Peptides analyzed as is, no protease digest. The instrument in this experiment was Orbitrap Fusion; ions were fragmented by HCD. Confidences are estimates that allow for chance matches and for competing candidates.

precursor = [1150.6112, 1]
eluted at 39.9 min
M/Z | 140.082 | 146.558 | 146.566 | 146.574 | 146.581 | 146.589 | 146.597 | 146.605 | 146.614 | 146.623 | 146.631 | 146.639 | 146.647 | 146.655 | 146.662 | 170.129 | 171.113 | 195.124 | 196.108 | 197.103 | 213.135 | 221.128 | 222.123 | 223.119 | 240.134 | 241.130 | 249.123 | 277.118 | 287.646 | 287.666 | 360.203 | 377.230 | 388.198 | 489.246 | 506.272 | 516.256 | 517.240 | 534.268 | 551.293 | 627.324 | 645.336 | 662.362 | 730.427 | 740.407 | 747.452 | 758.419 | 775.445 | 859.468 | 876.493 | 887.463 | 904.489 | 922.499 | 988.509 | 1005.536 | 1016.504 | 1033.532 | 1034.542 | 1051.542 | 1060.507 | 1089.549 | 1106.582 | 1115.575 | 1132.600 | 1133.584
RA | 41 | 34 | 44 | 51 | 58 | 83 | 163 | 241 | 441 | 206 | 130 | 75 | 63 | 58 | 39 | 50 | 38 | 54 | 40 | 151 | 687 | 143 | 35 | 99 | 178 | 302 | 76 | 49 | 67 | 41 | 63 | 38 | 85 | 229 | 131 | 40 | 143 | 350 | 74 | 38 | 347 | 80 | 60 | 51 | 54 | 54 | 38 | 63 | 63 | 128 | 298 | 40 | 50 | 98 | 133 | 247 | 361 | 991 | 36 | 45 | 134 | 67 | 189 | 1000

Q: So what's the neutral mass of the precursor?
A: In daltons, 1149.604, from (m/z − 1.00728) × 1.

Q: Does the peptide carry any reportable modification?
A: No.

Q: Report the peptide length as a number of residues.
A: Number of residues: 9.

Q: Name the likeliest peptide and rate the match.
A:
#1 RTFEKIEEV (prob. 0.99)

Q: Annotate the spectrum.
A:
ion	m/z
a3	377.23
a4	506.27
b4-H2O	516.26
b4-NH3	517.24
b4	534.27
b5-NH3	645.34
b5	662.36
a6	747.45
b6-NH3	758.42
b6	775.45
a7	876.49
b7-NH3	887.46
b7	904.49
a8	1005.54
b8-NH3	1016.50
b8	1033.53
precursor-H2O	1132.60
precursor-NH3	1133.58